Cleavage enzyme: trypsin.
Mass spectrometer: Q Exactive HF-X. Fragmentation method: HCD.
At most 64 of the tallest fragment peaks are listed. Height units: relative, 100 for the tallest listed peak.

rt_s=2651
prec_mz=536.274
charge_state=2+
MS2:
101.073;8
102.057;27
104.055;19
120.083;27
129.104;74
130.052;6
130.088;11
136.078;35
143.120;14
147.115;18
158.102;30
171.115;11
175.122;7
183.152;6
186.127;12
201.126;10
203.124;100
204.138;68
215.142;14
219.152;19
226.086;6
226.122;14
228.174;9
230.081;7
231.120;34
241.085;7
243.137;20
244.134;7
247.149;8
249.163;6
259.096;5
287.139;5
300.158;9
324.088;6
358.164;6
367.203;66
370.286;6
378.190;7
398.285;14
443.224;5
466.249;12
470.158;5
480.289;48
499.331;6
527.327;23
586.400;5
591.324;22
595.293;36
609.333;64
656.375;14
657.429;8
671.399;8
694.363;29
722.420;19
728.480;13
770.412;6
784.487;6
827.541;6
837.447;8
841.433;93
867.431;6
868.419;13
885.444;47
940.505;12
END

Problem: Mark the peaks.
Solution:
175.122 y1 +R
466.249 y3 +QY
595.293 y4 +E
694.363 y5 +V
841.433 y6 +F
940.505 y7 +V
231.120 b2 +MV
378.190 b3 +F
203.124 a2
101.073 immonium Q
102.057 immonium E
104.055 immonium M
120.083 immonium F
136.078 immonium Y

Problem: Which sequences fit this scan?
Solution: MVFVEQYR
ID confidence: almost certain, 99%

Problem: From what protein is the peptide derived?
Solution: GDP-mannose hydrolase (Moonlighting ADP-ribose pyrophosphatase) (nudF, A0A2X0QYM6, Brochothrix thermosphacta), residues 57 to 64; it is shared, with other genes numbering 1.